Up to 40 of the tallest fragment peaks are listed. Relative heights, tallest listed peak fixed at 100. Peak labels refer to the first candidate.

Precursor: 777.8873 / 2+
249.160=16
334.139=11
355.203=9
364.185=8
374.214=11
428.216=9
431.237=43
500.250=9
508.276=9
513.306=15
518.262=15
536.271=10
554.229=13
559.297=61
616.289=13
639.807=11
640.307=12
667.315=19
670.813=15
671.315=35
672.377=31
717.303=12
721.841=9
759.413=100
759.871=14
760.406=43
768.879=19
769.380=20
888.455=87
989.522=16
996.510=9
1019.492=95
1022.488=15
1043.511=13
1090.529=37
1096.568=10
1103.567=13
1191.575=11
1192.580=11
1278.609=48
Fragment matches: 759.413 -> y8, 1019.492 -> y10, 888.455 -> y9, 559.297 -> y6, 1278.609 -> y13, 431.237 -> y5, 1090.529 -> y11, 672.377 -> y7, 769.380 -> prec-H2O++ 13C, 768.879 -> prec-H2O++, 667.315 -> b6, 249.160 -> a2, 518.262 -> b5-H2O, 640.307 -> y13++ 13C, 374.214 -> y4, 639.807 -> y13++, 1192.580 -> y12 13C, 1191.575 -> y12, 536.271 -> b5, 508.276 -> a5, 364.185 -> b3
Best hit: LYSTAMESIQGGAAR (99%)
Chemical formula: C65H107N19O23S; Theoretical neutral mass: 1553.7508 Da; Mass error: +5.9 ppm; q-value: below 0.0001; From protein: Phosphatidylinositol 4-phosphate 5-kinase type-1 gamma (PIP5K1C, O60331); Protein positions: 353-367; Taxon: Homo sapiens; Measured neutral mass: 1553.760 Da

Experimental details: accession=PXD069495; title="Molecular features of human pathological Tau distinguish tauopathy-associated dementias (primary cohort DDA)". Derived from Homo sapiens. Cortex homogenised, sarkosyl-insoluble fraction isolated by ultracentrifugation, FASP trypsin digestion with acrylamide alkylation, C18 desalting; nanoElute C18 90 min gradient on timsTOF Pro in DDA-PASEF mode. Sample conditions: material: cerebral cortex; clinical group: chronic traumatic encephalopathy; extract: sarkosyl-insoluble fraction. For digestion, trypsin was used. For these measurements the instrument was timsTOF Pro.